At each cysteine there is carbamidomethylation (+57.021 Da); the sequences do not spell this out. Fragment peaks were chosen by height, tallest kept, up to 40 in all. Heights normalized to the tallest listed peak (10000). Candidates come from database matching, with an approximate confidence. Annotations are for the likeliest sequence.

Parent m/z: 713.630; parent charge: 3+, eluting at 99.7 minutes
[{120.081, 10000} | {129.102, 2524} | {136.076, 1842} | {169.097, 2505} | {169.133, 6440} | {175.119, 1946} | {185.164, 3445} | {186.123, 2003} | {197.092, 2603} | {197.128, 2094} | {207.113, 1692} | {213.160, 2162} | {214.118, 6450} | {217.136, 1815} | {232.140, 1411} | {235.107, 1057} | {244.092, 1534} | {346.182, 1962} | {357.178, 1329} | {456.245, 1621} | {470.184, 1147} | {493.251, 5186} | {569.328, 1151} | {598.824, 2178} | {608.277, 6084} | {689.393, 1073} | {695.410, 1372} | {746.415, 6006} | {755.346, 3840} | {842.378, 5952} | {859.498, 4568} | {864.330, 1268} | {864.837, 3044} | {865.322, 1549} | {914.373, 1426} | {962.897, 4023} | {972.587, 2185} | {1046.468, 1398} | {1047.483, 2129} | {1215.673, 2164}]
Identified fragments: y1 +R at 175.119; y2 +G at 232.140; y3 +N at 346.182; y4 +F at 493.251; y5 +D at 608.277; y6 +F at 755.346; y7 +S at 842.378; y9 +GF at 1046.468; y15++ at 865.322; b2 +VN at 214.118; b2-NH3 at 197.092; a2 at 186.123; internal-PV-CO at 169.133; internal-PV at 197.128; internal-FS-CO at 207.113; internal-FS at 235.107; imm. F at 120.081
Sequence: VNPVSDNNNDGFSFDFNGR, carrying an aluminium ion in place of three protons (+23.958 Da) at an undetermined site
Posterior probability: 90%
Alternative assignments: none
Precursor neutral mass: 2137.868 Da

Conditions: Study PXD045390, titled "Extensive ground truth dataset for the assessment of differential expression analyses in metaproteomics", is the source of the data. FASP (pure cultures, matrix 1) or S-Trap (matrices 2, 3) lysis and tryptic digestion, C18 desalting; peptides mixed at defined ratios; 1 µg on 75 cm C18 nanoLC, 140 min gradient, Orbitrap Exploris 480 DDA top15. The proteins had been digested by trypsin. Mass spectrometer Orbitrap Exploris 480, fragmentation HCD.